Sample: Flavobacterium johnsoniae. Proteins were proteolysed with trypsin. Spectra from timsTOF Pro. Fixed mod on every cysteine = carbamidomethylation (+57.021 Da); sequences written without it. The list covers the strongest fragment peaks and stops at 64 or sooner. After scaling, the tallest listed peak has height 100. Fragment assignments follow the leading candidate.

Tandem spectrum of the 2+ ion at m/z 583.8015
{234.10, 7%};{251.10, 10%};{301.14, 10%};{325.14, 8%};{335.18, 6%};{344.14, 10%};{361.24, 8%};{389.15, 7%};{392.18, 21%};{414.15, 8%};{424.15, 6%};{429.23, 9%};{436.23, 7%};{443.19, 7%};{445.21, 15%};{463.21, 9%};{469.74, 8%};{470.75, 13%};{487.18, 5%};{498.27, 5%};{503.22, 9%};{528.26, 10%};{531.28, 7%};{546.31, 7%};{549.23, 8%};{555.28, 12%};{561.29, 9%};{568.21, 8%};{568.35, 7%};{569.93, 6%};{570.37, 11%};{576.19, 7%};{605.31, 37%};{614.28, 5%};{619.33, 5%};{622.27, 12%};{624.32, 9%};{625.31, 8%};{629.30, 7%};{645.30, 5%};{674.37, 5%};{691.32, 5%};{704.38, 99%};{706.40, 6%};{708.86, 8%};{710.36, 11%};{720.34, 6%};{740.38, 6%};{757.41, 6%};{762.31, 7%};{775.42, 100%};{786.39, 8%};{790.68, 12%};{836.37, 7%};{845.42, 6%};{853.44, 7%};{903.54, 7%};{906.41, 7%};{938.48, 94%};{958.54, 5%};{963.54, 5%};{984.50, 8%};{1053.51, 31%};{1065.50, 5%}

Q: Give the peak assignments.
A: y3 = 361.24 | y5 = 605.31 | y6 = 704.38 | y7 = 775.42 | y8 = 938.48 | y8++ = 469.74 | y9 = 1053.51 | b3 = 392.18 | b4 = 463.21 | y7-H2O = 757.41 | b4-H2O = 445.21 | internal VDE = 344.14

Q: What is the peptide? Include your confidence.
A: IDYAVDELTK (confidence 99%)

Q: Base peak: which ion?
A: m/z 775.42 represents y7, namely the last 7 residues (AVDELTK), charge 1+.

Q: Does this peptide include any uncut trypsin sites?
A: There are none.

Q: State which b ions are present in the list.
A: b3 and b4.

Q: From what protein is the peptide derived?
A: Large ribosomal subunit protein uL5 (rplE, A5FMY8), residues 53 to 62.